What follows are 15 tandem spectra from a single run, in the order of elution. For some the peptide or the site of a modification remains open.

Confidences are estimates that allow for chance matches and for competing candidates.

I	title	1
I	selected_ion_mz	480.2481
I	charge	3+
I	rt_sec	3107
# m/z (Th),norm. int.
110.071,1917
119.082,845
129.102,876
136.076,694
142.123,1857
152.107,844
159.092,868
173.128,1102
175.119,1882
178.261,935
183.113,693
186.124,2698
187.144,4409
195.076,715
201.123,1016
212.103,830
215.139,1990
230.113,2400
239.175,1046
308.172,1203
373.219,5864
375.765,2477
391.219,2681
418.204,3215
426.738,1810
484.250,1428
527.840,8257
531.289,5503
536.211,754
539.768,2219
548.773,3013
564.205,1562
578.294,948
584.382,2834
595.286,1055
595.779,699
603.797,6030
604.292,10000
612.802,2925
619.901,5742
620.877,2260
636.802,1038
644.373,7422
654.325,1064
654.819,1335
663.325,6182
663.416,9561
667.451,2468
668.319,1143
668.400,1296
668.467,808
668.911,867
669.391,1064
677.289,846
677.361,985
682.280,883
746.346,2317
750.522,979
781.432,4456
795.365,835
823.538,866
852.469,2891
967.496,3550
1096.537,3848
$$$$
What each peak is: 418.204 y3+; 531.289 y4+; 644.373 y5+; 781.432 y6+; 391.219 y6++; 852.469 y7+; 426.738 y7++; 967.496 y8+; 484.250 y8++; 1096.537 y9+; 548.773 y9++; 612.802 y10++; 663.325 y11++; 215.139 b2+; 795.365 b7+; 539.768 y9-H2O++; 603.797 y10-H2O++; 604.292 y10-NH3++; 654.325 y11-H2O++; 654.819 y11-NH3++; 187.144 a2+; 212.103 int. TQ-H2O; 230.113 int. TQ; 110.071 imm. H
Proposed peptide: LTQEDAHLIRNE
Confidence in the match: almost certain
Calculated mass: 1437.7212 Da
Mass error: +0.9 ppm
Specificity: one end was not made by the enzyme

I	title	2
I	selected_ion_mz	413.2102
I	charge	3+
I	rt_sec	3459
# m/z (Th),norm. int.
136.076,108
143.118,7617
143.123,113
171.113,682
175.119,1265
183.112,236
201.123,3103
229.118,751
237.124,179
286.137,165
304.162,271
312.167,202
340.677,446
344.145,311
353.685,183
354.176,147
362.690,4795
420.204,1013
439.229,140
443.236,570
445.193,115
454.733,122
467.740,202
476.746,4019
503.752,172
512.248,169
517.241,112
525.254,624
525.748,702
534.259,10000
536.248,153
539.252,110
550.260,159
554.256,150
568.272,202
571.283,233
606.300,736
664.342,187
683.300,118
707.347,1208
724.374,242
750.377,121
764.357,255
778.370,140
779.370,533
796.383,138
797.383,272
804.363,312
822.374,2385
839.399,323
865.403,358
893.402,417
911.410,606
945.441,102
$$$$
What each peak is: 175.119 y1+; 304.162 y2+; 312.167 y4++; 724.374 y5+; 362.690 y5++; 839.399 y6+; 420.204 y6++; 476.746 y7++; 534.259 y8++; 171.113 b2+; 286.137 b3+; 467.740 b8++; 443.236 y3-NH3+; 606.300 y4-NH3+; 707.347 y5-NH3+; 353.685 y5-H2O++; 354.176 y5-NH3++; 822.374 y6-NH3+; 525.254 y8-H2O++; 525.748 y8-NH3++; 143.118 a2+; 201.123 int. ID-CO; 229.118 int. ID; 344.145 int. DLD; 445.193 int. DLDT; 536.248 int. DTYR; 550.260 int. TYRE; 136.076 imm. Y
Proposed peptide: GIDLDTYRER
Confidence in the match: almost certain
Calculated mass: 1236.6099 Da
Mass error: -0.9 ppm
Specificity: one end was not made by the enzyme

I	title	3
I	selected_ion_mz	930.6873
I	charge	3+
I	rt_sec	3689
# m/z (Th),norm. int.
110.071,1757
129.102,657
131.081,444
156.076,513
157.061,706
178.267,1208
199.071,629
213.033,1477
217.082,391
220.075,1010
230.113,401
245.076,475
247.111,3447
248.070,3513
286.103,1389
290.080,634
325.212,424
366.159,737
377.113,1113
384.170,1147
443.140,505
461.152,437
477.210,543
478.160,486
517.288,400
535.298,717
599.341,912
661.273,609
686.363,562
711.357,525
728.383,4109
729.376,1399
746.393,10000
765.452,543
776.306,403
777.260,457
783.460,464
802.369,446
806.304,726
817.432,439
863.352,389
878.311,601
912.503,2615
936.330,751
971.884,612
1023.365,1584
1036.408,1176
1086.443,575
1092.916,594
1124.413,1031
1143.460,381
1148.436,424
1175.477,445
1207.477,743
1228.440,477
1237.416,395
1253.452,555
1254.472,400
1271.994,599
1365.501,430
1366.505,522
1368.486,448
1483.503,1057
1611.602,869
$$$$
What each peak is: 247.111 y2+; 384.170 y3+; 661.273 y5+; 776.306 y6+; 936.330 y7+; 1023.365 y8+; 1124.413 y9+; 1253.452 y10+; 1368.486 y11+; 1483.503 y12+; 1611.602 y13+; 806.304 y13++; 1092.916 y18++; 1207.477 y20++; 1271.994 y21++; 248.070 b2+; 377.113 b3+; 478.160 b4+; 366.159 y3-H2O+; 1148.436 y19-NH3++; 220.075 a2+; 461.152 int. DESE; 110.071 imm. H
Proposed peptide: SC[Carbamidomethyl]ETQDESEIKDDETSC[Carbamidomethyl]DNYHPM
Confidence in the match: almost certain
Calculated mass: 2789.0375 Da
Mass error: +0.9 ppm
Specificity: one end was not made by the enzyme

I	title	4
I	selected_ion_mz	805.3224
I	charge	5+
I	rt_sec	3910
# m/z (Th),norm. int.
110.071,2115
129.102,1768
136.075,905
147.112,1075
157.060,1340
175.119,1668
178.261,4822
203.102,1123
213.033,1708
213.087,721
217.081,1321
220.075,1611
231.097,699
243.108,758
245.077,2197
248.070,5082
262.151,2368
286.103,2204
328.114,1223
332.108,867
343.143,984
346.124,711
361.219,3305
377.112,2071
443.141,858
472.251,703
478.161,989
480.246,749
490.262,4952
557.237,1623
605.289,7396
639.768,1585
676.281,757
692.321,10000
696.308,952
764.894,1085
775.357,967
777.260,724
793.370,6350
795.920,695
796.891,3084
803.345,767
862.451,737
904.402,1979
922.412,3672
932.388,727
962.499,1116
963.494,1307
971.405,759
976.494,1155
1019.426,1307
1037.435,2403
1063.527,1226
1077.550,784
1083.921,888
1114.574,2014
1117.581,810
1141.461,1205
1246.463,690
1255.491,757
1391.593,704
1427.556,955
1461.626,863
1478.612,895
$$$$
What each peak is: 175.119 y1+; 262.151 y2+; 361.219 y3+; 490.262 y4+; 605.289 y5+; 692.321 y6+; 793.370 y7+; 922.412 y8+; 1037.435 y9+; 1478.612 y25++; 248.070 b2+; 377.112 b3+; 478.161 b4+; 472.251 y4-H2O+; 775.357 y7-H2O+; 904.402 y8-H2O+; 1019.426 y9-H2O+; 1461.626 y13-NH3+; 220.075 a2+; 203.102 int. ET-CO; 213.087 int. ET-H2O; 217.081 int. ES; 231.097 int. ET; 245.077 int. DE; 328.114 int. ESE-H2O; 332.108 int. DES; 343.143 int. PMN; 346.124 int. ESE; 557.237 int. PMNVD; 110.071 imm. H; 136.075 imm. Y
Proposed peptide: SC[Carbamidomethyl]ETQDESEIKDDETSC[Carbamidomethyl]DNYHPMNVDETSDEVSR picked at isotope +1
Confidence in the match: highly likely
Calculated mass: 4020.5691 Da

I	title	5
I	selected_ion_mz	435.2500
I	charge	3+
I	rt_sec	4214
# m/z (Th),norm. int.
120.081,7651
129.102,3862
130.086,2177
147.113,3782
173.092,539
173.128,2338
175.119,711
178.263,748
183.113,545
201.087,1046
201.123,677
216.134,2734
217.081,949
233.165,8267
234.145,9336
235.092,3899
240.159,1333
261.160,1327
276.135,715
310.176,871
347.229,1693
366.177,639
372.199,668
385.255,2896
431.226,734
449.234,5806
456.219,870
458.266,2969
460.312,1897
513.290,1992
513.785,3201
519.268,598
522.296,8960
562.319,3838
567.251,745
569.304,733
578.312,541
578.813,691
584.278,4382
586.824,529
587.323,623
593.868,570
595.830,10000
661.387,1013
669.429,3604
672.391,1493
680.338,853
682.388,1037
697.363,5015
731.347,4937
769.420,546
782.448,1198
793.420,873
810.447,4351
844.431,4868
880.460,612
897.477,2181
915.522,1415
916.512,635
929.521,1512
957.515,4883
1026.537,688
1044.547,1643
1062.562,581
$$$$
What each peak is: 147.113 y1+; 234.145 y2+; 347.229 y3+; 460.312 y4+; 672.391 y6+; 915.522 y8+; 458.266 y8++; 522.296 y9++; 595.830 y10++; 261.160 b2+; 844.431 b7+; 957.515 b8+; 129.102 y1-H2O+; 130.086 y1-NH3+; 216.134 y2-H2O+; 513.290 y9-H2O++; 513.785 y9-NH3++; 586.824 y10-H2O++; 233.165 a2+; 929.521 a8+; 173.128 int. LS-CO; 183.113 int. LS-H2O; 201.123 int. LS; 276.135 int. FQ; 372.199 int. QSR; 456.219 int. SRPD; 519.268 int. FQSR; 120.081 imm. F; 587.323 y10-H2O++ isotope
Proposed peptide: LFQSRPDILSK
Confidence in the match: almost certain
Calculated mass: 1302.7296 Da
Mass error: -1.1 ppm
Specificity: one end was not made by the enzyme

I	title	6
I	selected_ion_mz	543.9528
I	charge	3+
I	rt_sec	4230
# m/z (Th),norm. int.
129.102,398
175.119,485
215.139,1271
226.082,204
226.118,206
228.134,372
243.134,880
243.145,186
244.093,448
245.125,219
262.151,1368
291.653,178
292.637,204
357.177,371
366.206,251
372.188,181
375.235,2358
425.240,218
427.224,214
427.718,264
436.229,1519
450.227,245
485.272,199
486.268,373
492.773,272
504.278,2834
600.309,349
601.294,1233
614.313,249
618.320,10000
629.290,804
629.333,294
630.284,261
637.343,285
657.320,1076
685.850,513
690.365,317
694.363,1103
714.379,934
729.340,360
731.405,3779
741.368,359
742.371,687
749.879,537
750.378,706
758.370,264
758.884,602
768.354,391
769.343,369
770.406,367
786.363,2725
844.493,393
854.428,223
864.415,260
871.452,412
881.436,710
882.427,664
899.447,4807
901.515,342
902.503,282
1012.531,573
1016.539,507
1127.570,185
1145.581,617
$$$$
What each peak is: 175.119 y1+; 262.151 y2+; 375.235 y3+; 504.278 y4+; 618.320 y5+; 731.405 y6+; 366.206 y6++; 844.493 y7+; 901.515 y8+; 1016.539 y9+; 1145.581 y10+; 637.343 y11++; 694.363 y12++; 758.884 y13++; 243.134 b2+; 357.177 b3+; 485.272 b4+; 614.313 b5+; 729.340 b6+; 786.363 b7+; 899.447 b8+; 450.227 b8++; 1012.531 b9+; 245.125 y2-NH3+; 486.268 y4-H2O+; 600.309 y5-H2O+; 601.294 y5-NH3+; 714.379 y6-NH3+; 1127.570 y10-H2O+; 685.850 y12-NH3++; 749.879 y13-H2O++; 768.354 b7-H2O+; 769.343 b7-NH3+; 881.436 b8-H2O+; 882.427 b8-NH3+; 215.139 a2+; 758.370 a7+; 871.452 a8+; 226.082 int. EN-H2O; 228.134 int. LN; 243.145 int. NK; 244.093 int. EN; 372.188 int. ENK; 750.378 y13-H2O++ isotope
Proposed peptide: LENKEN[Deamidated]GLLNEISR
Confidence in the match: almost certain
Calculated mass: 1628.8370 Da
Mass error: -0.2 ppm

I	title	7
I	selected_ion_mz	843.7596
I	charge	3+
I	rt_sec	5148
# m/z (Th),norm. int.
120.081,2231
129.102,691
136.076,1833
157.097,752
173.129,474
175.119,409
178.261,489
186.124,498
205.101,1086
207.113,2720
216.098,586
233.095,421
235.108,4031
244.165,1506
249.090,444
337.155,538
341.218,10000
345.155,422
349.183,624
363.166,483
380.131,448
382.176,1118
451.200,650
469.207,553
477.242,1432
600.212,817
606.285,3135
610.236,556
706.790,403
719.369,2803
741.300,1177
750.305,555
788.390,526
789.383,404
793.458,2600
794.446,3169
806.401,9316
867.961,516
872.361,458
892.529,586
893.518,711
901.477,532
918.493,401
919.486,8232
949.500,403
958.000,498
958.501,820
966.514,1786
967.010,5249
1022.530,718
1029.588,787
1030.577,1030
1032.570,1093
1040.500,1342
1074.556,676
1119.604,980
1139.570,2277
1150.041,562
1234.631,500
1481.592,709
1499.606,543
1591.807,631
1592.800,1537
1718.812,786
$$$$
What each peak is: 244.165 y2+; 341.218 y3+; 793.458 y7+; 892.529 y8+; 1029.588 y9+; 867.961 y16++; 918.493 y17++; 967.010 y18++; 1074.556 y20++; 235.108 b2+; 382.176 b3+; 469.207 b4+; 129.102 y1-H2O+; 958.000 y18-H2O++; 958.501 y18-NH3++; 1022.530 y19-NH3++; 1139.570 y21-NH3++; 451.200 b4-H2O+; 1718.812 b16-H2O+; 207.113 a2+; 216.098 int. SQ; 345.155 int. FSQ-H2O; 363.166 int. FSQ; 120.081 imm. F; 136.076 imm. Y
Proposed peptide: YAFSQPTN[Deamidated]STTTSLHVPNLQPPK
Confidence in the match: about even
Could also be: YAFSQPTNSTTTSLHVPN[Deamidated]LQPPK, less likely; YAFSQPTNSTTTSLHVPNLQ[Deamidated]PPK, less likely
These differ only in where the modification sits.

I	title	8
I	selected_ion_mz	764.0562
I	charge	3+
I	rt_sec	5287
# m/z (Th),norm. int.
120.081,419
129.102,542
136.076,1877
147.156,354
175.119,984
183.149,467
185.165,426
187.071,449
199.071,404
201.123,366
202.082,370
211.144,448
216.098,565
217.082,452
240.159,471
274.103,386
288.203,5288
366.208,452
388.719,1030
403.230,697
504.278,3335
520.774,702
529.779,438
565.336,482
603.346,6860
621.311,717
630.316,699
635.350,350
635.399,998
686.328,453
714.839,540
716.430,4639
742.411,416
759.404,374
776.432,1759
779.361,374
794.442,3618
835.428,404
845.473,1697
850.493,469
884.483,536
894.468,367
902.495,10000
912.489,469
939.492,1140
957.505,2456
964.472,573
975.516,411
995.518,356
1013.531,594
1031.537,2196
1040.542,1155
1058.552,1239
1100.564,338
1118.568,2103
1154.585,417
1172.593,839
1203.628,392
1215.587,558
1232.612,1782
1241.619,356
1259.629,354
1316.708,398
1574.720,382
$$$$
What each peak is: 175.119 y1+; 288.203 y2+; 635.399 y5+; 850.493 y7+; 835.428 b7+; 964.472 b8+; 120.081 imm. F
Proposed peptide: HLQDLIDEPDDFSQPIHLR picked at isotope +2
Confidence in the match: less likely

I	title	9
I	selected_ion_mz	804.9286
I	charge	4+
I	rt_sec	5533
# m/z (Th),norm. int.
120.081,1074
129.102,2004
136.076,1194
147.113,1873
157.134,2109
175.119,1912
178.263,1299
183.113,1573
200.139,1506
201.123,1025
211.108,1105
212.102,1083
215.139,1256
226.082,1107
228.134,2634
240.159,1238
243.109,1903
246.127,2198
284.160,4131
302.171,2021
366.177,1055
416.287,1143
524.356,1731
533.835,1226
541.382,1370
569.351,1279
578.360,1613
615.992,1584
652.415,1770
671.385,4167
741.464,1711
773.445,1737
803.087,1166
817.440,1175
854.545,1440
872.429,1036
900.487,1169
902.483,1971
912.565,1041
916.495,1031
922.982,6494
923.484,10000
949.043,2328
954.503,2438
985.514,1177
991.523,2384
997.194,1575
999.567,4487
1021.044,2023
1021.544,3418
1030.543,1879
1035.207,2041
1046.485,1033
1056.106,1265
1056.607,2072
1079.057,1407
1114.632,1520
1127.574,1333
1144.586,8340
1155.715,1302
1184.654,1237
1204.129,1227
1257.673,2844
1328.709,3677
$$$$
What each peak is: 147.113 y1+; 671.385 y5+; 912.565 y7+; 1114.632 y9+; 817.440 y13++; 922.982 y15++; 1021.044 y17++; 228.134 b2+; 129.102 y1-H2O+; 211.108 b2-NH3+; 200.139 a2+; 120.081 imm. F; 923.484 y15++ isotope; 1021.544 y17++ isotope
Proposed peptide: LNQNNLIHLDPVPNFEDKSDIKPWLQK picked at isotope +1
Confidence in the match: highly likely
Calculated mass: 3214.6775 Da

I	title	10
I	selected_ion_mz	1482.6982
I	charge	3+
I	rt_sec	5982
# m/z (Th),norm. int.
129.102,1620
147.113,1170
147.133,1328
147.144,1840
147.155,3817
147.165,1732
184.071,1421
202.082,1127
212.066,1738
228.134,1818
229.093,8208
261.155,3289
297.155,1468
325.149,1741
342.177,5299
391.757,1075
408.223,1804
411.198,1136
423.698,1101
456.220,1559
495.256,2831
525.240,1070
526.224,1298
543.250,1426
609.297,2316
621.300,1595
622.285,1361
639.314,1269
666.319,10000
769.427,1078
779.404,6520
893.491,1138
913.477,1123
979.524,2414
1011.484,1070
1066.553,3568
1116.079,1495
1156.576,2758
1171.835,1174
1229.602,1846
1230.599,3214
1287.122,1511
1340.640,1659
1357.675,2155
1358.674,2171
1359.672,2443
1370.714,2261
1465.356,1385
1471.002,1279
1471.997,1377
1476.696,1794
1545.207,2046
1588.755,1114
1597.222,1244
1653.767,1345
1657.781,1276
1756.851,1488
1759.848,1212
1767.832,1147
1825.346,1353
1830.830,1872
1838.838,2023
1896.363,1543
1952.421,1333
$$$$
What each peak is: 147.113 y1+; 261.155 y2+; 408.223 y3+; 495.256 y4+; 609.297 y5+; 666.319 y6+; 779.404 y7+; 979.524 y9+; 1066.553 y10+; 1357.675 y12+; 1657.781 y15+; 229.093 b2+; 342.177 b3+; 456.220 b4+; 543.250 b5+; 769.427 b7+; 129.102 y1-H2O+; 1340.640 y12-NH3+; 212.066 b2-NH3+; 325.149 b3-NH3+; 525.240 b5-H2O+; 526.224 b5-NH3+; 639.314 b6-NH3+; 184.071 int. NS-H2O; 202.082 int. NS; 228.134 int. NL; 1358.674 y12+ isotope; 1359.672 y12+ 2nd isotope
Proposed peptide: NNLNSLIEEINERSETQTKDENNTANDQYSSILGNSFNK picked at isotope +2
Confidence in the match: about even
Could also be: NNLNSLIEEIN[Deamidated]ERSETQTKDENNTANDQYSSILGNSFNK picked at isotope +1, less likely; NNLNSLIEEINERSETQTKDEN[Deamidated]NTANDQYSSILGNSFNK picked at isotope +1, less likely; NNLNSLIEEINERSETQTKDENN[Deamidated]TANDQYSSILGNSFNK picked at isotope +1, less likely
A deamidated peptide is hard to tell from a heavier isotope of the unmodified one.

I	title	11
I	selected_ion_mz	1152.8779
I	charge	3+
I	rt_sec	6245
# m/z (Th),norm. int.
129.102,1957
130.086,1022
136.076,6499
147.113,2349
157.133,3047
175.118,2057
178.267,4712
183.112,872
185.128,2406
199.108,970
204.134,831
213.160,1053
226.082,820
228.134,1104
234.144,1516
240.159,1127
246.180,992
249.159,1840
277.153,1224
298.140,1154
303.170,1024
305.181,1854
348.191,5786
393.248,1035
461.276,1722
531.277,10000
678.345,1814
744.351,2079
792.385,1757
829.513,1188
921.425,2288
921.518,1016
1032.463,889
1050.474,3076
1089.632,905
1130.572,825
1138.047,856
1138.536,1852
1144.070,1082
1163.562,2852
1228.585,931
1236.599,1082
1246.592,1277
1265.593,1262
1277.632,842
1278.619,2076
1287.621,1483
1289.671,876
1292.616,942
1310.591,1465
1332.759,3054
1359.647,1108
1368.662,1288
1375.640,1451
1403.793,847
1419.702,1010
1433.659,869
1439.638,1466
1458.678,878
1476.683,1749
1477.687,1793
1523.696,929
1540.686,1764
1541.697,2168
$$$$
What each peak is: 147.113 y1+; 234.144 y2+; 305.181 y3+; 531.277 y5+; 678.345 y6+; 792.385 y7+; 921.425 y8+; 1050.474 y9+; 1163.562 y10+; 1310.591 y11+; 1439.638 y12+; 1540.686 y13+; 129.102 y1-H2O+; 130.086 y1-NH3+; 1032.463 y9-H2O+; 1246.592 y11-CH4SO+; 1375.640 y12-CH4SO+; 1476.683 y13-CH4SO+; 1138.536 b18-H2O++; 298.140 int. PEA; 348.191 int. AIY; 461.276 int. AIYL; 136.076 imm. Y; 1477.687 y13-CH4SO+ isotope; 1541.697 y13+ isotope
Proposed peptide: FLFRAIYLYC[Carbamidomethyl]LDNNITEM[Oxidation]LEENFPEASK
Confidence in the match: highly likely
Calculated mass: 3455.6418 Da
Mass error: -8.6 ppm
Specificity: one end was not made by the enzyme

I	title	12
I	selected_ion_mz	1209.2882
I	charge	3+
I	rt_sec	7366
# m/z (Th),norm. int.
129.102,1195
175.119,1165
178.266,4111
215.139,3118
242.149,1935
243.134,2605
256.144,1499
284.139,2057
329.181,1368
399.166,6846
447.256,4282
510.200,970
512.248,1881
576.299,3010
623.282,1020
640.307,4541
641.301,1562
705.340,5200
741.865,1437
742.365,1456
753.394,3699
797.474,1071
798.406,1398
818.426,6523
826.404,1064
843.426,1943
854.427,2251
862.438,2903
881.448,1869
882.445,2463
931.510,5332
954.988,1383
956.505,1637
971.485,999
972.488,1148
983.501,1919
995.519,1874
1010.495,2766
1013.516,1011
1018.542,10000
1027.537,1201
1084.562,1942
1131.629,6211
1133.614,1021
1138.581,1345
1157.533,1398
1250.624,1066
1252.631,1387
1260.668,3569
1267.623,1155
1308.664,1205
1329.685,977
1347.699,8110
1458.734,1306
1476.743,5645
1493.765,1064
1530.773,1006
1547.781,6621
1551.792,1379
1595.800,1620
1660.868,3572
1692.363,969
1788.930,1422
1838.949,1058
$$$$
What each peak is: 447.256 y4+; 576.299 y5+; 705.340 y6+; 818.426 y7+; 931.510 y8+; 1018.542 y9+; 1131.629 y10+; 1260.668 y11+; 1347.699 y12+; 1476.743 y13+; 1547.781 y14+; 1660.868 y15+; 1788.930 y16+; 1692.363 y29++; 243.134 b2+; 995.519 b8+; 1252.631 b10+; 983.501 b16++; 129.102 y1-H2O+; 329.181 y3-NH3+; 1329.685 y12-H2O+; 1458.734 y13-H2O+; 623.282 b5-H2O+; 215.139 a2+; 242.149 int. LQ; 256.144 int. PW-CO; 284.139 int. PW; 399.166 int. PWD; 512.248 int. PWDL; 640.307 int. PWDLQ; 753.394 int. PWDLQL
Proposed peptide: LEPWDLQLQEKESQIQLAESELSLLEETQAK
Confidence in the match: almost certain
Calculated mass: 3624.8411 Da
Mass error: +0.5 ppm
Specificity: one end was not made by the enzyme

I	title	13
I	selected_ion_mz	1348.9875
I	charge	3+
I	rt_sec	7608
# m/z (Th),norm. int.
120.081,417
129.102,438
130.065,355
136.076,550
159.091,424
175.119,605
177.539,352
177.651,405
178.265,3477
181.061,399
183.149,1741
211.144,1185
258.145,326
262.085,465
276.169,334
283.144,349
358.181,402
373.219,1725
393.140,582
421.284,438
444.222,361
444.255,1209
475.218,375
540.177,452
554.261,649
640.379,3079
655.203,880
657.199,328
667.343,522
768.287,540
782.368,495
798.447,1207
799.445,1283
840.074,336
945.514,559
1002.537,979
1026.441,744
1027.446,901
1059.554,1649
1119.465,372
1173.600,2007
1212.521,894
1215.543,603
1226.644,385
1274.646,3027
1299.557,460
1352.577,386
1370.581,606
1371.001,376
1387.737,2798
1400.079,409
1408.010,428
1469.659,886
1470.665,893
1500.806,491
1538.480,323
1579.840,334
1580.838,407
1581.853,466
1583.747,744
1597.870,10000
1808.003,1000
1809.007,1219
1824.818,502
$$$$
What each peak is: 175.119 y1+; 276.169 y2+; 373.219 y3+; 444.255 y4+; 640.379 y6+; 798.447 y8+; 945.514 y9+; 1002.537 y10+; 1059.554 y11+; 1173.600 y12+; 1274.646 y13+; 1387.737 y14+; 1500.806 y15+; 1597.870 y16+; 799.445 y16++; 1808.003 y18+; 554.261 b4+; 667.343 b5+; 782.368 b6+; 1026.441 b8+; 1212.521 b9+; 1299.557 b10+; 1370.581 b11+; 1469.659 b12+; 1580.838 y16-NH3+; 1352.577 b11-H2O+; 283.144 a2+; 183.149 int. PI-CO; 211.144 int. PI; 258.145 int. SAV; 262.085 int. NM[Oxidation]; 358.181 int. M[Oxidation]PI; 393.140 int. DYN; 421.284 int. PIPI; 444.222 int. WSAV; 540.177 int. DYNM[Oxidation]; 120.081 imm. F; 136.076 imm. Y; 159.091 imm. W; 1027.446 b8+ isotope; 1470.665 b12+ isotope; 1581.853 y16-NH3+ isotope; 1809.007 y18+ isotope
Proposed peptide: YFKDLDEDWSAVIDDYNM[Oxidation]PIPILTNGGFGTPVAPTR picked at isotope +1
Confidence in the match: highly likely
Could also be: YFKDLDEDWSAVIDDYN[Deamidated]M[Oxidation]PIPILTNGGFGTPVAPTR, less likely
A deamidated peptide is hard to tell from a heavier isotope of the unmodified one.
Calculated mass: 4042.9299 Da

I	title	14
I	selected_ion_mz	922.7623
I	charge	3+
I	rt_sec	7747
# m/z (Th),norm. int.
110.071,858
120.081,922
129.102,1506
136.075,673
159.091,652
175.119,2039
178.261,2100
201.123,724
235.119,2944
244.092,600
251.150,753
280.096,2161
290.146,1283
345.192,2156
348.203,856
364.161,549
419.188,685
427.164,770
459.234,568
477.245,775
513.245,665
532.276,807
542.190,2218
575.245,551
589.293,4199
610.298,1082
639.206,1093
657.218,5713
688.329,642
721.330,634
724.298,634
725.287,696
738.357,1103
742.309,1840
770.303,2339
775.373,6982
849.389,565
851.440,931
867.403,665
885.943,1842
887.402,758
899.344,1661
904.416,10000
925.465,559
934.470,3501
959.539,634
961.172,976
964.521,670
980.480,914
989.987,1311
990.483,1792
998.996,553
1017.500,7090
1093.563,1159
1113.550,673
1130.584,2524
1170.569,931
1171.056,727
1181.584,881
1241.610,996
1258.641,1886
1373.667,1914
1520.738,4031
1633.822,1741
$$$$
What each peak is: 175.119 y1+; 290.146 y2+; 419.188 y3+; 532.276 y4+; 589.293 y5+; 775.373 y6+; 904.416 y7+; 1017.500 y8+; 1130.584 y9+; 1258.641 y10+; 1373.667 y11+; 1520.738 y12+; 1633.822 y13+; 885.943 y14++; 934.470 y15++; 998.996 y16++; 1170.569 y19++; 280.096 b2+; 427.164 b3+; 542.190 b4+; 657.218 b5+; 770.303 b6+; 899.344 b7+; 1113.550 y9-NH3+; 1241.610 y10-NH3+; 925.465 y15-H2O++; 989.987 y16-H2O++; 990.483 y16-NH3++; 639.206 b5-H2O+; 742.309 a6+; 235.119 int. PH; 244.092 int. DQ; 251.150 int. HI; 348.203 int. PHI; 364.161 int. EPH; 477.245 int. IEPH; 513.245 int. HIFD; 610.298 int. PHIFD; 738.357 int. PHIFDQ; 110.071 imm. H; 120.081 imm. F; 159.091 imm. W
Proposed peptide: KC[Trioxidation]FDDIEPHIFDQLIEWGLEDR
Confidence in the match: more likely than not

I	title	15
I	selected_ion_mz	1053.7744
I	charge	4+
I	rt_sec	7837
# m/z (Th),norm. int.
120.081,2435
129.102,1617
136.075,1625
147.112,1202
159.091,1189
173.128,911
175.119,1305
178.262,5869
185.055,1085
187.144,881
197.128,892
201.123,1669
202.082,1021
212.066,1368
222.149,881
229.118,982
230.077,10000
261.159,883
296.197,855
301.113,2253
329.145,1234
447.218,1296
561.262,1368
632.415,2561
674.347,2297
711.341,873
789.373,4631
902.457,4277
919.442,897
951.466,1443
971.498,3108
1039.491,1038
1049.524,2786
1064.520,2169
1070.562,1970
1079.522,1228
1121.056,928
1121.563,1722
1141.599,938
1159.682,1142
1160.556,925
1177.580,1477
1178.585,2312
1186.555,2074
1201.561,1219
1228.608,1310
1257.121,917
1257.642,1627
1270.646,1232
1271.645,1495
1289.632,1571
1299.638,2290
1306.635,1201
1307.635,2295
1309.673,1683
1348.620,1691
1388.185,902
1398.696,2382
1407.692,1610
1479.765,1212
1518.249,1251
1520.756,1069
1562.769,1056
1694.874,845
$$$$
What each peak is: 147.112 y1+; 447.218 y4+; 561.262 y5+; 674.347 y6+; 789.373 y7+; 902.457 y8+; 1049.524 y9+; 1177.580 y10+; 1306.635 y11+; 1520.756 y13+; 1064.520 y18++; 1121.056 y19++; 1178.585 y20++; 230.077 b2+; 329.145 b3+; 1039.491 b9+; 1186.555 b10+; 1299.638 b11+; 1398.696 b12+; 1289.632 b23++; 129.102 y1-H2O+; 1160.556 y10-NH3+; 212.066 b2-H2O+; 1388.185 b25-NH3++; 202.082 a2+; 1271.645 a11+; 197.128 int. VP; 201.123 int. DI-CO; 229.118 int. DI; 261.159 int. FL; 296.197 int. VPV; 301.113 int. NAD; 711.341 int. PVVYHD; 120.081 imm. F; 136.075 imm. Y; 1121.563 y19++ isotope; 1307.635 y11+ isotope
Proposed peptide: DNVPVVYHDFLVAETGVDIPMHELTLEQFLDLNNADK picked at isotope +1
Confidence in the match: almost certain
Calculated mass: 4210.0569 Da

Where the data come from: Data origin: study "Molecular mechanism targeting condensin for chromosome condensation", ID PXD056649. Taxon: Saccharomyces cerevisiae. Crosslinking mass spectrometry of recombinant budding yeast proteins to map how the shugoshin Sgo1 binds the condensin subunit Ycg1. Full-length Sgo1 with the condensin holo-complex, and an Sgo1 fragment (350-590) with a Ycg1-Brn1 subcomplex, were crosslinked with BS3 or EDC and the crosslinked bands were digested and analysed. Sample conditions: material: recombinant full-length Sgo1 with condensin holo-complex; treatment: BS3 crosslinking; extract: gel band, GluC then trypsin digest. Cleaved with trypsin. MS/MS acquired on Orbitrap Fusion Lumos.